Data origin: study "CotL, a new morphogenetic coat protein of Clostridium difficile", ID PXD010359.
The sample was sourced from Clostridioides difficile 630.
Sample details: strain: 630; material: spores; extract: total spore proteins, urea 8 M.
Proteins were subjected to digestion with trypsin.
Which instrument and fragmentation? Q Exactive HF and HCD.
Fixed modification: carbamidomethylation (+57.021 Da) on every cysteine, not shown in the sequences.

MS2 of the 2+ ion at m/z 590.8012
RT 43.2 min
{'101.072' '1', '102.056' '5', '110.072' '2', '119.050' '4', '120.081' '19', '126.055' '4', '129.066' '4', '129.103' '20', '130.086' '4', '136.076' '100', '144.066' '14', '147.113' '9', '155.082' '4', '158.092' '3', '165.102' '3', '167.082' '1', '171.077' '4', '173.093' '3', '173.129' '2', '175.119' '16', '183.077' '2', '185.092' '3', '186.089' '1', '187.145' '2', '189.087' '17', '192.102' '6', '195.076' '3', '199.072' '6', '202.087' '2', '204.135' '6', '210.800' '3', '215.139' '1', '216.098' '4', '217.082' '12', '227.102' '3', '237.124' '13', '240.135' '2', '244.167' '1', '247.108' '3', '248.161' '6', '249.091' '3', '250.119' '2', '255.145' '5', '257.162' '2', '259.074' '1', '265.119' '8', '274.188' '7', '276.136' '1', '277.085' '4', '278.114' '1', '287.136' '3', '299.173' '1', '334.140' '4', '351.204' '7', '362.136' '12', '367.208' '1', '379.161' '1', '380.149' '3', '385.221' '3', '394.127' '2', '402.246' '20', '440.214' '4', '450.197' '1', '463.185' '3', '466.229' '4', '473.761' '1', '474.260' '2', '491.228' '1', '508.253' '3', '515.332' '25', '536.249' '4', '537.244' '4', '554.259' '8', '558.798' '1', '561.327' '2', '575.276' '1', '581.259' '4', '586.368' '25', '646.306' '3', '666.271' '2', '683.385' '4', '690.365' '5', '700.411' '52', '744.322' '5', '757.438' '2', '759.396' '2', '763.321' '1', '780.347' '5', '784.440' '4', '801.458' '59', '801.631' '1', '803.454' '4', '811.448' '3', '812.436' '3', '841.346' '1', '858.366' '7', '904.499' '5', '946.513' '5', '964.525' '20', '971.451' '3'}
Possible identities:
* DTYTNAIQVR, probability 0.99
Formula: C50H81N15O18
Precursor error: -0.5 ppm
Share of listed intensity explained: 63%
Bond coverage: 8 of 9
Species: Clostridioides difficile
What each peak is:
y1 175.119
y2 274.188
y3 402.246
y4 515.332
y5 586.368
y6 700.411
y7 801.458
y8 964.525
b2 217.082
b3 380.149
b6 666.271
y1-NH3 158.092
y2-NH3 257.162
y3-NH3 385.221
y6-NH3 683.385
y8-H2O 946.513
y8-H2O^2 473.761
b2-H2O 199.072
b3-H2O 362.136
b4-H2O 463.185
a2 189.087
int. NA 186.089
int. TN 216.098
int. TY-CO 237.124
int. TY-H2O 247.108
int. TY 265.119
int. TNA 287.136
int. NAI 299.173
int. YTN 379.161
int. YTNA 450.197
Imm-Q 101.072
Imm-Y 136.076
y8-H2O^2+i 474.260